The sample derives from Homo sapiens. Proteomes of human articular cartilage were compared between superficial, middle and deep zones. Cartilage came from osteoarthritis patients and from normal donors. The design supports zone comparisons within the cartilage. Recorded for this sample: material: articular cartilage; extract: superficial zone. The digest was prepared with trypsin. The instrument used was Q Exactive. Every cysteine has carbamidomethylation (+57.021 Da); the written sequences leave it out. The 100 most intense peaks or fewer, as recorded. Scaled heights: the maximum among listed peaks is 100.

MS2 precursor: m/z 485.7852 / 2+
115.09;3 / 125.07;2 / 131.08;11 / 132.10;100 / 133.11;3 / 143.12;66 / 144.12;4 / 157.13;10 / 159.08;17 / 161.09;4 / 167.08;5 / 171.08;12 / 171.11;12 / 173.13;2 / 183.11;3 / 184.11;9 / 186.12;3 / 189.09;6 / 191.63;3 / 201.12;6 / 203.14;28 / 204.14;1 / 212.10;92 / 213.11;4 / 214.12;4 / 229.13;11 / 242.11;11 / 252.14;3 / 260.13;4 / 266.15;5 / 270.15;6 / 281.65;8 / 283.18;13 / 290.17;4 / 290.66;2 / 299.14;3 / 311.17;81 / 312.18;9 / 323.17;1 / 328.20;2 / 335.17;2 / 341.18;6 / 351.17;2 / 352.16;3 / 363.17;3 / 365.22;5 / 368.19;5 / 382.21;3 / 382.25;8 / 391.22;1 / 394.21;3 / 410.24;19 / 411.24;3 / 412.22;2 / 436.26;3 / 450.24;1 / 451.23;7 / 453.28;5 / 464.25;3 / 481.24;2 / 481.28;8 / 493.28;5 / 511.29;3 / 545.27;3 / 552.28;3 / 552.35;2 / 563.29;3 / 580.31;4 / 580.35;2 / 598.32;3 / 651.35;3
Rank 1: GLPNVVTSAI
Estimated confidence: high
Mass error: +6.5 ppm
Bond coverage: 7 of 9
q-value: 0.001
Protein: Proteoglycan 4 (PRG4, Q92954)
Position in protein: 1345-1354
Taxon: Homo sapiens
Measured neutral mass: 969.556 Da
Specificity: one end was not made by the enzyme
Residues the ladder does not order: G1-L2, P3-N4
Explained peaks:
132.10,y1
133.11,y1 isotope
143.12,a2
144.12,a2 isotope
171.11,b2
203.14,y2
204.14,y2 isotope
242.11,internal TSA-H2O
260.13,internal TSA
290.17,y3
311.17,internal PNV
312.18,internal PNV isotope
382.21,b4
391.22,y4
410.24,internal PNVV
411.24,internal PNVV isotope
453.28,a5
464.25,b5-NH3
481.28,b5
511.29,internal PNVVT
552.35,a6
580.35,b6
598.32,internal PNVVTS